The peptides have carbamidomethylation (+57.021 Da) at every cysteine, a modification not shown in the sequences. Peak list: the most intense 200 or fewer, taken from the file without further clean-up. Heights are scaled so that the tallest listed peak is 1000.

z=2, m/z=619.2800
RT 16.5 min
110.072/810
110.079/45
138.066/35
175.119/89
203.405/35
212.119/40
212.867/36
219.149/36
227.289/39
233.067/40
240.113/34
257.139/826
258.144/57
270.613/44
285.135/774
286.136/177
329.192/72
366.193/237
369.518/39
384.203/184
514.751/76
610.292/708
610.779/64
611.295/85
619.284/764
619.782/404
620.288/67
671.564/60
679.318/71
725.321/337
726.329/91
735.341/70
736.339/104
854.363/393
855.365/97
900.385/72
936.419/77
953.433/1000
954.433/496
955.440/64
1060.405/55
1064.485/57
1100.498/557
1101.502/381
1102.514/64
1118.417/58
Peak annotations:
y(1)+	175.119
y(5)+	610.292
y(6)+	725.321
y(7)+	854.363
y(8)+	953.433
y(9)+	1100.498
b(2)+	285.135
b(3)+	384.203
b(8)+	900.385
b(3)-H2O+	366.193
a(2)+	257.139
p++	619.284
imm. H	110.072
a(2)+ isotope	258.144
b(2)+ isotope	286.136
y(5)+ isotope	611.295
p++ isotope	619.782
p++ 2nd isotope	620.288
y(6)+ isotope	726.329
y(7)+ isotope	855.365
y(8)+ isotope	954.433
y(8)+ 2nd isotope	955.440
y(9)+ isotope	1101.502
y(9)+ 2nd isotope	1102.514
Sequence: HFVEN[+0.9840]GTNYR
Certainty: probable, 90%
Elemental formula: C54H76N16O18
Share of listed intensity explained: 88%
Protein: P2X purinoceptor 1 (P2RX1, P51575)
Organism: Homo sapiens
Measured neutral mass: 1236.545 Da

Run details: Taxon: Homo sapiens. The digesting enzyme was trypsin. Which fragmentation method? HCD.